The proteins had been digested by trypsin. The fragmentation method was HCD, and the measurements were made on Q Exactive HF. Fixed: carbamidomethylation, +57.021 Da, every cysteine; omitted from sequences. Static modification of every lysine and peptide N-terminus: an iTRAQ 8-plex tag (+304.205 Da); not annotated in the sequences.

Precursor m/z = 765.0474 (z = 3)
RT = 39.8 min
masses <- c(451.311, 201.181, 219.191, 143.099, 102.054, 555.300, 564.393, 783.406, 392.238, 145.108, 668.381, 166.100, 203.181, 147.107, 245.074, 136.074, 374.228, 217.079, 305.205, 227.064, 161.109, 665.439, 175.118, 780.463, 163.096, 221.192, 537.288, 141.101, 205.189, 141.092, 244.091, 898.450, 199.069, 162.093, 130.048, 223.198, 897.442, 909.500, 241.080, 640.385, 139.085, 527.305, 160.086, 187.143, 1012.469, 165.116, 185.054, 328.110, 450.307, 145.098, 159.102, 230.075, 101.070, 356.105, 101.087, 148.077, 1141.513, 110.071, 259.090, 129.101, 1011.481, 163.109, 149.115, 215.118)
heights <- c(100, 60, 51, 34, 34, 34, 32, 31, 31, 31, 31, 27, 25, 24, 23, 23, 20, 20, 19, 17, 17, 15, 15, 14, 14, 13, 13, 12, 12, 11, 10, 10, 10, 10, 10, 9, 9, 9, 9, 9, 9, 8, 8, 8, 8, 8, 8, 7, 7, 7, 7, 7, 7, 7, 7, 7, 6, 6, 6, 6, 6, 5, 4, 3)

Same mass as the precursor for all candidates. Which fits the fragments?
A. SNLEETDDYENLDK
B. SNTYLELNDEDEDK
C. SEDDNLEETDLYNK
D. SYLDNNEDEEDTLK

SYLDNNEDEEDTLK (D).

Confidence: 99%
Fragment assignments:
m/z 102.054: E immonium
m/z 136.074: Y immonium
m/z 305.205: cleaved tag
m/z 392.238: b1
m/z 451.311: y1
m/z 527.305: a2
m/z 537.288: b2-H2O
m/z 555.300: b2
m/z 564.393: y2
m/z 640.385: a3
m/z 665.439: y3
m/z 668.381: b3
m/z 780.463: y4
m/z 783.406: b4
m/z 897.442: b5
m/z 898.450: b5 M+1
m/z 909.500: y5
m/z 1011.481: b6